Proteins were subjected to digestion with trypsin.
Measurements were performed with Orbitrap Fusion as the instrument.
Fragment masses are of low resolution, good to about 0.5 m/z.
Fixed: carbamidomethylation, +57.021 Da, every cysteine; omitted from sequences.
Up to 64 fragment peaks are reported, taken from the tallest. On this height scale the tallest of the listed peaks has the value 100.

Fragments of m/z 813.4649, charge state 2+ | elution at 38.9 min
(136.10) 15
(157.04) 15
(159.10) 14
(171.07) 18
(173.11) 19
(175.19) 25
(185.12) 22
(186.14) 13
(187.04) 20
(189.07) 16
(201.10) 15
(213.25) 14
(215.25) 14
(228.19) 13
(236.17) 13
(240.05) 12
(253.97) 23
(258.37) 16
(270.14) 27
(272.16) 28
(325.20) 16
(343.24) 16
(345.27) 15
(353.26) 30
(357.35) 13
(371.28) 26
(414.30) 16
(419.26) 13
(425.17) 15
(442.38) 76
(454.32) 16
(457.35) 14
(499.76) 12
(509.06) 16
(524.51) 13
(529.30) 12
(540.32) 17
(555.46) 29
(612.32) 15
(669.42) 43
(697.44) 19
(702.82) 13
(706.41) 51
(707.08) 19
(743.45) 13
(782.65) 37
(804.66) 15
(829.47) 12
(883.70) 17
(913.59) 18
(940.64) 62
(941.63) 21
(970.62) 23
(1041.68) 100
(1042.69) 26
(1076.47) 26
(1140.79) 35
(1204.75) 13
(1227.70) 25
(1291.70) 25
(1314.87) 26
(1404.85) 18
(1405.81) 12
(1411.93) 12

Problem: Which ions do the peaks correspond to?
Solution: 175.19 y1 +R; 345.27 y3 +IG; 442.38 y4 +P; 555.46 y5 +I; 669.42 y6 +N; 782.65 y7 +L; 883.70 y8 +T; 940.64 y9 +G; 1041.68 y10 +T; 1140.79 y11 +V; 1227.70 y12 +S; 1314.87 y13 +S; 1411.93 y14 +P; 706.41 y14++; 215.25 b2 +LT; 743.45 b8; 371.28 a4; 804.66 precursor-H2O++; 941.63 y9 M+1; 1042.69 y10 M+1

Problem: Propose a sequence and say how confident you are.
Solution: LTPSSVTGTLNIPIGR
Conf.: high
Next best: nothing close